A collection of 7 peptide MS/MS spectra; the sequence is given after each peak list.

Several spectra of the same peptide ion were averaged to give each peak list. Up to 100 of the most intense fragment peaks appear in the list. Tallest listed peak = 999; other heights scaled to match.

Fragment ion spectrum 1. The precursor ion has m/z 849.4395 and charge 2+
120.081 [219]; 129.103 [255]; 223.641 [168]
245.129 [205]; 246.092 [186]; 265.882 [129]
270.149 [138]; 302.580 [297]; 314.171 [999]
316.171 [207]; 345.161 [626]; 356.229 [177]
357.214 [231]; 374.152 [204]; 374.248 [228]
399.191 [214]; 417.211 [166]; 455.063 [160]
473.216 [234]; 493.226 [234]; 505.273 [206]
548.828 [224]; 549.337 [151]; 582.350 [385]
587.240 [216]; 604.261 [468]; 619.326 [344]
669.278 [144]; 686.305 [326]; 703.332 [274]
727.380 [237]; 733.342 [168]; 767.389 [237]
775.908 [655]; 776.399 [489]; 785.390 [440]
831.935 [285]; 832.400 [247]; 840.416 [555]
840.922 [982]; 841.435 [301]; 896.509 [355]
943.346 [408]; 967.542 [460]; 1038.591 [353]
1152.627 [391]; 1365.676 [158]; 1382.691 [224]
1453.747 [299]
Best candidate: FPATENAANTVAHARK
Conf.: very strong, 99%
Peaks accounted for: 120.081 imm F, 129.103 y1-H2O, 245.129 b2, 270.149 PAT internal, 316.171 b3, 374.248 y3, 399.191 PATE internal, 417.211 b4, 582.350 y5, 727.380 y14++, 767.389 b15-H2O++, 775.908 y15++, 776.399 b15++, 840.416 precursor-H2O++, 840.922 precursor-NH3++, 841.435 precursor-NH3++ isotope, 896.509 y8, 967.542 y9, 1038.591 y10, 1152.627 y11, 1365.676 y13-NH3, 1382.691 y13, 1453.747 y14

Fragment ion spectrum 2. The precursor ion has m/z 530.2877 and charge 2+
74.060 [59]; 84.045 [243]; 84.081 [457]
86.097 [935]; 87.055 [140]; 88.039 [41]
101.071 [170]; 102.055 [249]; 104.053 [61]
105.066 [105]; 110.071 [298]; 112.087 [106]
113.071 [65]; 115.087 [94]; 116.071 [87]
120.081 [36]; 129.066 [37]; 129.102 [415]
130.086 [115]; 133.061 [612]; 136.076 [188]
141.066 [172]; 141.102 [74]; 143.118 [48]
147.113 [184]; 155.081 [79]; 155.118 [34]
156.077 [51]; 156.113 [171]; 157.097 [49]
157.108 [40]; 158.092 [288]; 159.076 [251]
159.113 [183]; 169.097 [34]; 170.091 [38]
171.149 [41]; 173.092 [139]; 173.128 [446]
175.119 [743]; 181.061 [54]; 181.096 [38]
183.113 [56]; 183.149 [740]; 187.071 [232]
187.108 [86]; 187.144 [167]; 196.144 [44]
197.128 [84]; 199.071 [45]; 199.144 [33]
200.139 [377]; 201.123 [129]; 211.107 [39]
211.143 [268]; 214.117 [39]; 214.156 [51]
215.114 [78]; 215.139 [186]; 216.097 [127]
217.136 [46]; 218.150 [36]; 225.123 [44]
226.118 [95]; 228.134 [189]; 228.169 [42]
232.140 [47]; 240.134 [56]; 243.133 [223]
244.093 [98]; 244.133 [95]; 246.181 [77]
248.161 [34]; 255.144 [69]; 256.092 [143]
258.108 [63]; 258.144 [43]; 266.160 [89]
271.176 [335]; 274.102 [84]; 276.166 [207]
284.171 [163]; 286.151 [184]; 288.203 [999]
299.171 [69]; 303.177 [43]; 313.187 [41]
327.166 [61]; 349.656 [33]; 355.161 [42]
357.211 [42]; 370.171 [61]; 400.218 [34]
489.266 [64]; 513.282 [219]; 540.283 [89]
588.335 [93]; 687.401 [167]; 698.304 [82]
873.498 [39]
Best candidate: GESVVVNEVK
Conf.: strong, 90%
Peaks accounted for: 84.045 imm E-H2O, 84.081 imm K-NH3, 87.055 imm N, 102.055 imm E, 129.102 y1-H2O, 130.086 y1-NH3, 147.113 y1, 159.076 a2, 187.071 b2, 228.169 y2-H2O, 246.181 y2, 256.092 b3-H2O, 274.102 b3, 355.161 b4-H2O, 357.211 y3-H2O, 489.266 y4, 588.335 y5, 687.401 y6, 873.498 y8

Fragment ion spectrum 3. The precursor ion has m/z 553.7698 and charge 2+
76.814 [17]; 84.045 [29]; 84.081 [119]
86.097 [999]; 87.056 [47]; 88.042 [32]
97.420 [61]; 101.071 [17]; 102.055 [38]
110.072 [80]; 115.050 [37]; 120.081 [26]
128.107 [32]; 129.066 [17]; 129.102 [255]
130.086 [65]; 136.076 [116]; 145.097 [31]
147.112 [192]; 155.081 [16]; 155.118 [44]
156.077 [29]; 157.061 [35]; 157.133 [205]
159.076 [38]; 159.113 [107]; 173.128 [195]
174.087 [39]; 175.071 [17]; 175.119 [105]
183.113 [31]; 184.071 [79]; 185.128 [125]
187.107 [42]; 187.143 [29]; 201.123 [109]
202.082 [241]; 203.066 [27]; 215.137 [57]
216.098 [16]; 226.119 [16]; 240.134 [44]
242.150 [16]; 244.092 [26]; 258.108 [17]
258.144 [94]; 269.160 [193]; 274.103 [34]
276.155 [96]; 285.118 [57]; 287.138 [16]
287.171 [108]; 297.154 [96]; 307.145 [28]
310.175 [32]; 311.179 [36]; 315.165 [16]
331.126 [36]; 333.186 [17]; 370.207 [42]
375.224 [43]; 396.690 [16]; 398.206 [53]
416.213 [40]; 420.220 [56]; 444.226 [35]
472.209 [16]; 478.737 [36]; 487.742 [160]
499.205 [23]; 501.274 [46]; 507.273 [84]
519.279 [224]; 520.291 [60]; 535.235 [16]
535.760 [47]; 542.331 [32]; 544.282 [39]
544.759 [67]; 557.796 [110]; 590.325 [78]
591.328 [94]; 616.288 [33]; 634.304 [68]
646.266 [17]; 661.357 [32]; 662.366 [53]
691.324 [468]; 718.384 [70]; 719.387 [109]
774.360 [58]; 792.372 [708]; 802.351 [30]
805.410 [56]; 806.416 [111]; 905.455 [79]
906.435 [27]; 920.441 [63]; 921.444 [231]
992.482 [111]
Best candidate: GGSLTGN[Deamidated]GSVEK
Conf.: very strong, 99%
Peaks accounted for: 84.045 imm E-H2O, 84.081 imm K-NH3, 86.097 imm L/I, 87.056 a2, 102.055 imm E, 115.050 b2, 129.102 y1-H2O, 130.086 y1-NH3, 147.112 y1, 159.076 TG internal, 159.113 SV-CO internal, 173.128 SL-CO internal, 174.087 a3, 183.113 SL-H2O internal, 184.071 b3-H2O, 187.107 SV internal, 187.143 LT-CO internal, 201.123 SL internal, 202.082 b3, 215.137 LT internal, 258.144 y2-H2O, 274.103 TGN[Deamidated] internal, 276.155 y2, 287.171 a4, 297.154 b4-H2O, 315.165 b4, 331.126 TGN[Deamidated]G internal, 375.224 y3, 396.690 y8++, 398.206 b5-H2O, 416.213 b5, 444.226 y9-H2O++, 487.742 y10-H2O++, 519.279 y5, 520.291 y5 isotope, 544.759 precursor-H2O++, 616.288 y6-H2O, 634.304 y6, 691.324 y7, 774.360 y8-H2O, 792.372 y8, 905.455 y9, 992.482 y10

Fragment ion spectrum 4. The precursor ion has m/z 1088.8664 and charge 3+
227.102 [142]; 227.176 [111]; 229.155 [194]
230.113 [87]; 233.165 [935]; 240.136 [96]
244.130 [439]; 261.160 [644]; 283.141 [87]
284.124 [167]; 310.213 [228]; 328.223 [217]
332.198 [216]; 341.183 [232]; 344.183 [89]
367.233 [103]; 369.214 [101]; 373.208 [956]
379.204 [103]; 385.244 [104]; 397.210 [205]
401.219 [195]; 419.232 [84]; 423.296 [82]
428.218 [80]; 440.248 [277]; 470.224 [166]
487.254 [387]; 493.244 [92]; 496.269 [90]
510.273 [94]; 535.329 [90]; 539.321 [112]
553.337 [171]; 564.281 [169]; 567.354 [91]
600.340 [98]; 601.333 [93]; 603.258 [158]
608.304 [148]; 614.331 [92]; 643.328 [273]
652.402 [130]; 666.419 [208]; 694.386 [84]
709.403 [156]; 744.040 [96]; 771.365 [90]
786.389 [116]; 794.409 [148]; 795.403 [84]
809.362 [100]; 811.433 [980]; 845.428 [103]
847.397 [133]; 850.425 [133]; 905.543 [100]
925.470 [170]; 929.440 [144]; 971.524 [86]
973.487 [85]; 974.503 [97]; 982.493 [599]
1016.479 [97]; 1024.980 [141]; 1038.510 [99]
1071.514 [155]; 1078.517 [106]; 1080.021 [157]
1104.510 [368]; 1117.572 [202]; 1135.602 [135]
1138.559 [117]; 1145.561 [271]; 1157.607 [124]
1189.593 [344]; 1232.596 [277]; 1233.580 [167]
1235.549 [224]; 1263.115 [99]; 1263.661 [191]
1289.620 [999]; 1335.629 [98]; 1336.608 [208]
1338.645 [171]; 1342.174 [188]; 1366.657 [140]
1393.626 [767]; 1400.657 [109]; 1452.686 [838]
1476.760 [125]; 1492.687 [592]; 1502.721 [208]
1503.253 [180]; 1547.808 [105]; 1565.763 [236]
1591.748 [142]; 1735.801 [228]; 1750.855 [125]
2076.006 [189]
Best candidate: FIASYGTSYKAPN[Deamidated]LGQLYGSYGNPNLNPEK
Conf.: very strong, 99%
Peaks accounted for: 227.102 PE internal, 233.165 a2, 244.130 y4++, 261.160 b2, 284.124 APN[Deamidated] internal, 332.198 b3, 373.208 y3, 379.204 SYK internal, 397.210 y7-H2O++, 401.219 b4-H2O, 419.232 b4, 470.224 y4-NH3, 487.254 y4, 564.281 b5-H2O, 600.340 y5, 786.389 b15++, 794.409 y7-NH3, 795.403 y7-NH3 isotope, 811.433 y7, 850.425 b16++, 925.470 y8, 982.493 y9, 1038.510 y19++, 1145.561 y10, 1189.593 b11, 1232.596 y11, 1233.580 y11 isotope, 1263.115 y23++, 1289.620 y12, 1342.174 y25++, 1452.686 y13, 1502.721 y28++, 1565.763 y14, 1750.855 y16, 2076.006 y19

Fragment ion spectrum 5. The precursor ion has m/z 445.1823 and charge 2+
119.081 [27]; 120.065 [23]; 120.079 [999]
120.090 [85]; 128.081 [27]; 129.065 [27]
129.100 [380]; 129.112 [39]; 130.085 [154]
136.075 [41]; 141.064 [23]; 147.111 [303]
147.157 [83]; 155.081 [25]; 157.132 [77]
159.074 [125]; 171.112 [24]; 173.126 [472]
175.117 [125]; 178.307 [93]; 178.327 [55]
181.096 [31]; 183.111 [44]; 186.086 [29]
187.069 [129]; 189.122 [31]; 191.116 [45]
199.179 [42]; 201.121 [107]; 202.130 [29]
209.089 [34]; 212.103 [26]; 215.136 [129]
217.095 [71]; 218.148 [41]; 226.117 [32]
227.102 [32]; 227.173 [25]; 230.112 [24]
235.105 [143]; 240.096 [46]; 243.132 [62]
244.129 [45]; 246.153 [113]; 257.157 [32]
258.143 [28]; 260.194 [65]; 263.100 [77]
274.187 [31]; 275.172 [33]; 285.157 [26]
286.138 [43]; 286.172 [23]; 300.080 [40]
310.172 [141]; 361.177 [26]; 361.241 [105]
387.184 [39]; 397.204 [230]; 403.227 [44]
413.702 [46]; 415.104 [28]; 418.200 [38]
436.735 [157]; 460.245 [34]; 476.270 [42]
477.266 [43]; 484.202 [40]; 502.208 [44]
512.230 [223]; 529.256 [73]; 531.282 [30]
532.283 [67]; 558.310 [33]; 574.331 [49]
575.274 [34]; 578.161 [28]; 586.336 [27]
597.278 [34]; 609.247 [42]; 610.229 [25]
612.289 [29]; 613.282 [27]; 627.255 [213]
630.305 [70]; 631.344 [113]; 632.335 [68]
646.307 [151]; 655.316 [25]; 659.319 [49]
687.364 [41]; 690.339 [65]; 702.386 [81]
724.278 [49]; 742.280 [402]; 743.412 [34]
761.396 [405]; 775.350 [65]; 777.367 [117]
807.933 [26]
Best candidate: FDDN[Deamidated]SYK
Conf.: very strong, 99%
Peaks accounted for: 120.079 imm F, 129.100 y1-H2O, 130.085 y1-NH3, 136.075 imm Y, 147.111 y1, 235.105 a2, 263.100 b2, 310.172 y2, 397.204 y3, 512.230 y4, 609.247 y5-H2O, 610.229 y5-NH3, 627.255 y5, 742.280 y6

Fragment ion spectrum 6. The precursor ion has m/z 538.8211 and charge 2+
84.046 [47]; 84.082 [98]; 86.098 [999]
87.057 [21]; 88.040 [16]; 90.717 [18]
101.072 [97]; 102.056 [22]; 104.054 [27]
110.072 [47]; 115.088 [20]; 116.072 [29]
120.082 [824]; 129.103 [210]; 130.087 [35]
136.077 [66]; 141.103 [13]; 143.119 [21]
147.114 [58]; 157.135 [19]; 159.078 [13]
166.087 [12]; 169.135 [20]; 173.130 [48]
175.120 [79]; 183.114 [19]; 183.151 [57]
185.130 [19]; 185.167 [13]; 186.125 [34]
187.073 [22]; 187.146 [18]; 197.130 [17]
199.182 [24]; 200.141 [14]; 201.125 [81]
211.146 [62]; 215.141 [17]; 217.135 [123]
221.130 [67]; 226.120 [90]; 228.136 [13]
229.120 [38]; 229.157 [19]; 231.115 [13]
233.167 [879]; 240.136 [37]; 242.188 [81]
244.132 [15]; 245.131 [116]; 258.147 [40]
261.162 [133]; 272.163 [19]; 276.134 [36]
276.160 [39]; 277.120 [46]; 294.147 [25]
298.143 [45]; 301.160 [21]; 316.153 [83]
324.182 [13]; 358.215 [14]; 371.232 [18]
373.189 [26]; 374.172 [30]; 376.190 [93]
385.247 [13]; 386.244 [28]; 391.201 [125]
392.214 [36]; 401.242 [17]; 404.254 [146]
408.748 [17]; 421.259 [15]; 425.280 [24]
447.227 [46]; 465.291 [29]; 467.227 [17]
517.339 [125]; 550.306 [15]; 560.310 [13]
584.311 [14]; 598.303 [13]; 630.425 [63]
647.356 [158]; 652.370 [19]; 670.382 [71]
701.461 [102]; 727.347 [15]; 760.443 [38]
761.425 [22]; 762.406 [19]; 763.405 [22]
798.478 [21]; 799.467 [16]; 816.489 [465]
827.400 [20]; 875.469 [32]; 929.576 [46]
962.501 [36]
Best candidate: FIDAIIKEK
Conf.: very strong, 99%
Peaks accounted for: 84.046 imm E-H2O, 84.082 imm K-NH3, 86.098 imm L/I, 88.040 imm D, 102.056 imm E, 120.082 imm F, 129.103 y1-H2O, 130.087 y1-NH3, 147.114 y1, 157.135 AI-CO internal, 159.078 DA-CO internal, 185.130 AI internal, 187.073 DA internal, 201.125 ID-CO internal, 229.120 ID internal, 233.167 a2, 242.188 IK internal, 258.147 y2-H2O, 261.162 b2, 276.160 y2, 371.232 IKE internal, 376.190 b3, 386.244 y3-H2O, 404.254 y3, 408.748 y7++, 447.227 b4, 465.291 y8++, 517.339 y4, 560.310 b5, 630.425 y5, 701.461 y6, 798.478 y7-H2O, 799.467 y7-NH3, 816.489 y7, 929.576 y8

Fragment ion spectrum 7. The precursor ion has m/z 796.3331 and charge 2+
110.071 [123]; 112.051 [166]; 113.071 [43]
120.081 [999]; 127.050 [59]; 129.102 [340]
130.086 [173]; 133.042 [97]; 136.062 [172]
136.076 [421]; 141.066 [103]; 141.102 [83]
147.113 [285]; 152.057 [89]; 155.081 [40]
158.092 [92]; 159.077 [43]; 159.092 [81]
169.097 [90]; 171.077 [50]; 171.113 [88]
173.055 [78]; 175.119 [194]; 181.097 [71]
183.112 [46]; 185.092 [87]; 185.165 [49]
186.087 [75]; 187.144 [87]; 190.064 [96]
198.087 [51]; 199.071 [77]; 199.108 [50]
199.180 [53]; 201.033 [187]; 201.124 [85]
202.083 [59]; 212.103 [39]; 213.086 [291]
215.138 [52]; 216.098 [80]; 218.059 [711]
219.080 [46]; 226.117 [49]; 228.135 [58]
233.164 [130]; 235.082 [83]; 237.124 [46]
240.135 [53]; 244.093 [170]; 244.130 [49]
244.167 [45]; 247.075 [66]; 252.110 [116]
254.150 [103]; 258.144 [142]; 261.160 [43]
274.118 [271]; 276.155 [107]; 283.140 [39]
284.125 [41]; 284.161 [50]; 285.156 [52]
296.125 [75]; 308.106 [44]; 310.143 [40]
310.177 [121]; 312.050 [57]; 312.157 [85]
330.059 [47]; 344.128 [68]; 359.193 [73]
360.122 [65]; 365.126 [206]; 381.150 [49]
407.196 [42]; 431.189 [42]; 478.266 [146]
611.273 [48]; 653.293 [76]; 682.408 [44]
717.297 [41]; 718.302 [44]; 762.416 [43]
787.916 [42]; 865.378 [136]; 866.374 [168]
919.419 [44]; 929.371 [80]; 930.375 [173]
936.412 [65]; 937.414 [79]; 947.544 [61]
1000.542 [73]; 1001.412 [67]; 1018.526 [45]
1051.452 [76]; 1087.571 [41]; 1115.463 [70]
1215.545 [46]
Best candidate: GC[Carbamidomethyl]FLNAPDM[Oxidation]YMEK
Conf.: strong, 90%
Alternatives: GC[Carbamidomethyl]FLNAPDMYM[Oxidation]EK [very weak, 5%]
Peaks accounted for, assuming the first: 120.081 imm F, 129.102 y1-H2O, 130.086 y1-NH3, 133.042 imm C(cam), 136.076 imm Y, 147.113 y1, 190.064 a2, 218.059 b2, 258.144 y2-H2O, 276.155 y2, 283.140 NAP internal, 284.125 APD internal, 360.122 PDM[Oxidation] internal, 365.126 b3, 407.196 y3, 653.293 y5-CH4SO, 717.297 y5, 865.378 y7-CH4SO, 929.371 y7, 936.412 y8-CH4SO

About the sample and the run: The origin of the sample is Escherichia coli. Frag. method: HCD.